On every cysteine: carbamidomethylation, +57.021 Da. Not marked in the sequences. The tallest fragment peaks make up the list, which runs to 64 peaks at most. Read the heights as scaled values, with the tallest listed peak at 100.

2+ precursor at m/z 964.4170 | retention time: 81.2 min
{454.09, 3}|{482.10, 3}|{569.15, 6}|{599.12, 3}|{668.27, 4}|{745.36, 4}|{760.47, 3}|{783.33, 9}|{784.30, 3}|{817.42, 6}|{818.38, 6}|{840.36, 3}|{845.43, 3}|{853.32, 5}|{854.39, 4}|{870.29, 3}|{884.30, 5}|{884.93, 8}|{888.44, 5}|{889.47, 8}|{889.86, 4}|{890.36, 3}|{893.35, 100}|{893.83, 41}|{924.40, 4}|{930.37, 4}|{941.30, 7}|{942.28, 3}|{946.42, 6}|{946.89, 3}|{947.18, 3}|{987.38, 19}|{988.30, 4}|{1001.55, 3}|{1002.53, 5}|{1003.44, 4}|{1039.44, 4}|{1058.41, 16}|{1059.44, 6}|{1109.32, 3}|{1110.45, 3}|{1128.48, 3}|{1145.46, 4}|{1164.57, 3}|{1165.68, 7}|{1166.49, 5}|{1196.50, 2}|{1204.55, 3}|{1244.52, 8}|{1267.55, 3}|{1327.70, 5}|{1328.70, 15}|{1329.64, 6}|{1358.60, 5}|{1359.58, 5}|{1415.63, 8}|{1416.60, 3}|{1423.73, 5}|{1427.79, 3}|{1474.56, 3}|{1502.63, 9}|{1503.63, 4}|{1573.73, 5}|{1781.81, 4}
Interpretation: AAPDASGNWAGFDVDFCK
Confidence: very high, 99%
PTMs: only the fixed ones | Formula: C85H118N22O28S | Monoisotopic mass: 1926.8207 Da | Mass error: -0.6 ppm | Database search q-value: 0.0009 | Precursor neutral mass: 1926.819 Da | Cleavage: one end was not made by the enzyme | Residues whose order the peaks leave open: P3-D4, F16-C17
Fragment annotation:
mz,ion
454.09,y3
569.15,y4
668.27,y5
783.33,y6
784.30,y6 13C
853.32,b9-17
870.29,b9
893.35,y16^2
924.40,b10-17
930.37,y7
941.30,b10
942.28,b10 13C
987.38,y8
988.30,y8 13C
1058.41,y9
1059.44,y9 13C
1128.48,b12-17
1145.46,b12
1244.52,y10
1358.60,y11
1359.58,b14
1415.63,y12
1416.60,y12 13C
1474.56,b15
1502.63,y13
1503.63,y13 13C
1573.73,y14
1781.81,b17

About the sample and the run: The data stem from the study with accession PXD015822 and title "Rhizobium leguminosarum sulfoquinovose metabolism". Source species: Rhizobium cf. leguminosarum. The sample: material: whole cell lysate; treatment: sulfoquinovose. Proteins were cut into peptides with trypsin. Spectra were acquired by CID fragmentation; the instrument was LTQ Orbitrap Elite. Fragment m/z values are accurate only to about 0.5.